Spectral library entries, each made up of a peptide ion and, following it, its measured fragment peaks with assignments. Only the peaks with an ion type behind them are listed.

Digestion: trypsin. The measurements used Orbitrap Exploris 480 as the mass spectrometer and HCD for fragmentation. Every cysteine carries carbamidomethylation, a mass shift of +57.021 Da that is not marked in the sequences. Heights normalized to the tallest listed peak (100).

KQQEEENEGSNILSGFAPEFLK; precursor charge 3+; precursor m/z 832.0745
120.081 9 b2-H2O 2+
129.102 19 y1-H2O
130.086 4 y1-NH3
145.061 4 int GS
147.112 7 y1
200.139 8 int NI-CO
201.123 5 int LS
202.082 7 int SN
227.102 9 int PE
228.134 4 int NI
239.150 4 b2-H2O
240.134 5 b2-NH3
244.093 6 int EN
257.160 4 b2
259.106 5 int GSN
260.196 5 y2
292.129 4 int SGF
363.166 4 int SGFA
374.170 15 int PEF
385.218 6 b3
407.264 12 y3
487.254 7 int PEFL
508.219 8 b8 2+
514.261 8 b4
536.729 6 b9 2+
571.241 7 b10-H2O 2+
580.244 5 b10 2+
628.263 11 b11-H2O 2+
628.759 11 b11-NH3 2+
633.360 65 y5
637.267 11 b11 2+
643.304 10 b5
684.804 6 b12-H2O 2+
685.298 9 b12-NH3 2+
693.809 34 b12 2+
704.397 27 y6
772.346 13 b6
851.465 16 y7
886.389 12 b7
908.486 51 y8
995.518 100 y9
998.407 3 b8-NH3
1015.430 19 b8
1072.453 9 b9
1090.591 4 y10-H2O
1108.602 64 y10
1141.472 9 b10-H2O
1159.483 12 b10
1221.686 5 y11
1255.515 5 b11-H2O
1256.505 9 b11-NH3
1273.527 42 b11
1386.612 13 b12
Assignment confidence: 99%

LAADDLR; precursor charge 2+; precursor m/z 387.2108
115.086 4 int AA-CO
143.081 4 int AA
157.133 67 a2
158.092 4 y1-NH3
159.076 1 int AD-CO
175.118 19 y1
185.128 34 b2
187.071 2 int AD
201.123 2 int DL-CO
229.118 1 int DL
270.191 1 y2-H2O
271.176 5 y2-NH3
288.202 100 y2
302.098 7 int ADD
373.136 3 int AADD
403.229 22 y3
415.182 2 int ADDL
501.228 2 y4-NH3
518.255 14 y4
571.283 1 y5-H2O
572.268 3 y5-NH3
589.292 95 y5
643.303 2 y6-NH3
660.330 88 y6
Assignment confidence: 99%